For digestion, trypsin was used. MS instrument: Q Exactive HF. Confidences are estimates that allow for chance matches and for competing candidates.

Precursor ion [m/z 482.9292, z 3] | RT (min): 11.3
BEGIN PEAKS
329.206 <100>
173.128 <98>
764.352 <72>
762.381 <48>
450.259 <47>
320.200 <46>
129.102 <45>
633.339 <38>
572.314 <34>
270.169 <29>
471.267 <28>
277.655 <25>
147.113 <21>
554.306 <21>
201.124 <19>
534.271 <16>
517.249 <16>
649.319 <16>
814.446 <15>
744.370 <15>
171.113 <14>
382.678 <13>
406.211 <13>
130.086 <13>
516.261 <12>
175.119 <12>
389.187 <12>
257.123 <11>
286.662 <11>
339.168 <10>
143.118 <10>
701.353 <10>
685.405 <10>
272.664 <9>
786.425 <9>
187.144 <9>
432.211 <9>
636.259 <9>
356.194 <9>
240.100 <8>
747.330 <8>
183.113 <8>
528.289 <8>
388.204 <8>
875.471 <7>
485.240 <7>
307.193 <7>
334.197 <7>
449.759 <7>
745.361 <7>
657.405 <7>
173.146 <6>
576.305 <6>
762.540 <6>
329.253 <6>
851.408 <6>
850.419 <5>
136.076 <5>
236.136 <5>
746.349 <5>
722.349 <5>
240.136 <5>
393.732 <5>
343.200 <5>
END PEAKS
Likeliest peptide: RKADTIEVQQMK 99%
Mods: none
Chemical formula: C60H107N19O20S
Theoretical neutral mass: 1445.7660 Da
Error: -0.2 ppm
Order not shown by the fragments: R1-D4, Q10-M11
Interpreted peaks: 129.102 [y1-H2O] | 130.086 [y1-NH3] | 147.113 [y1] | 236.136 [b4(2+)] | 277.655 [b5-H2O(2+)] | 286.662 [b5(2+)] | 334.197 [b6-H2O(2+)] | 343.200 [b6(2+)] | 356.194 [internal VQQ] | 388.204 [y3-H2O] | 389.187 [y3-NH3] | 406.211 [y3] | 471.267 [b4] | 516.261 [y4-H2O] | 517.249 [y4-NH3] | 534.271 [y4] | 554.306 [b5-H2O] | 572.314 [b5] | 576.305 [b10-H2O(2+)] | 633.339 [y5] | 657.405 [a6] | 685.405 [b6] | 744.370 [y6-H2O] | 745.361 [y6-NH3] | 762.381 [y6] | 814.446 [b7] | 875.471 [y7]